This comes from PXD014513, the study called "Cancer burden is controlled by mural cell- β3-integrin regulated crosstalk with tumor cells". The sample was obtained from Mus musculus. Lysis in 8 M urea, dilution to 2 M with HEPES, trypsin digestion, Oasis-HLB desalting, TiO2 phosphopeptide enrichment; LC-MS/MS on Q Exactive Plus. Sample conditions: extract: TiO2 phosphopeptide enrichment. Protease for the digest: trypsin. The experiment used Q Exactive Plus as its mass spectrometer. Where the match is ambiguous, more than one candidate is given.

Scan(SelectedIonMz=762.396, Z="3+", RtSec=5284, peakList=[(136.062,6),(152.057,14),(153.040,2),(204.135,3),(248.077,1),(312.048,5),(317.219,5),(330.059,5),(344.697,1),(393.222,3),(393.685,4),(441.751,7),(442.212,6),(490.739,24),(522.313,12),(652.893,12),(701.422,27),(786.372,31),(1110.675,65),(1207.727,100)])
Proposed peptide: KGPRT[Phospho]PS[Phospho]PPPPILEDIILGK (confidence 90%)
Modifications: phosphorylation on T5 and phosphorylation on S7
Elemental formula: C98H167N25O33P2
Calculated mass: 2284.1633 Da
Explained intensity: 87%
Cleavages seen: 6 of 19
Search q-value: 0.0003
Protein match: Zinc finger CCCH domain-containing protein 13 (Zc3h13, E9Q784)
Residues: 259-278
Protein's organism: Mus musculus
Annotated peaks: 1207.727 (y11), 1110.675 (y10), 786.372 (b7-98), 701.422 (y13^2+), 490.739 (b9-98^2+), 522.313 (b5-98), 652.893 (y12^2+), 442.212 (b8-98^2+), 317.219 (y3), 393.685 (b7-98^2+), 204.135 (y2)